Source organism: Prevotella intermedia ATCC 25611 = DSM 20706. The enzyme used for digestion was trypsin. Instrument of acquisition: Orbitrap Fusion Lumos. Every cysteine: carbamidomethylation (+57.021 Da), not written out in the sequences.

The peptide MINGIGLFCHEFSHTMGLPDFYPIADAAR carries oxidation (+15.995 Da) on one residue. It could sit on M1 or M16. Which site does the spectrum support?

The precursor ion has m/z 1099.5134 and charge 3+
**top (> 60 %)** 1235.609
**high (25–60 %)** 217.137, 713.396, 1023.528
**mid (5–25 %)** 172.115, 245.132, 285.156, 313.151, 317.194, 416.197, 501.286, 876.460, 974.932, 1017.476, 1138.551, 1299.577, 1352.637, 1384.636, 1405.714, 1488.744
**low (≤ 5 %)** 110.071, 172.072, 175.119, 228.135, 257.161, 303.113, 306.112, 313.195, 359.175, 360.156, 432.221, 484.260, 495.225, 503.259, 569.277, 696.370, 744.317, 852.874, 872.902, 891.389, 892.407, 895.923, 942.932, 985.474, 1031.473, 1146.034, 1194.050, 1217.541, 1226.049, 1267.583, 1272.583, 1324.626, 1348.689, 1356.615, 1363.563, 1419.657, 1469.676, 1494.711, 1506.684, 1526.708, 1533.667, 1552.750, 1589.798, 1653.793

It is on M16, making the peptide MINGIGLFCHEFSHTM[Oxidation]GLPDFYPIADAAR. The ions b2 at 245.132, b4 at 416.197 and y24^2 at 1384.636 fit M16 and not M1.

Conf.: 99%
Annotated peaks: 175.12 = y1, 317.19 = y3, 432.22 = y4, 503.26 = y5, 713.40 = y7, 876.46 = y8, 1023.53 = y9, 1138.55 = y10, 1235.61 = y11, 1348.69 = y12, 1405.71 = y13, 1552.75 = y14, 1653.79 = y15, 1146.03 = y20^2, 1226.05 = y21^2, 1299.58 = y22^2, 1384.64 = y24^2, 1469.68 = y26^2, 1526.71 = y27^2, 245.13 = b2, 359.18 = b3, 416.20 = b4, 1272.58 = b11, 1419.66 = b12, 1506.68 = b13, 872.90 = b15^2, 974.93 = b17^2, 1031.47 = b18^2, 696.37 = y7-17, 1488.74 = y14-64, 1589.80 = y15-64, 1194.05 = y21-64^2, 1217.54 = y21-17^2, 1267.58 = y22-64^2, 1352.64 = y24-64^2, 1494.71 = y27-64^2, 569.28 = b6-17, 217.14 = a2, 172.07 = int. NG, 228.14 = int. IN, 285.16 = int. ING, 306.11 = int. TM[Oxidation]G, 360.16 = int. PDF, 110.07 = imm. H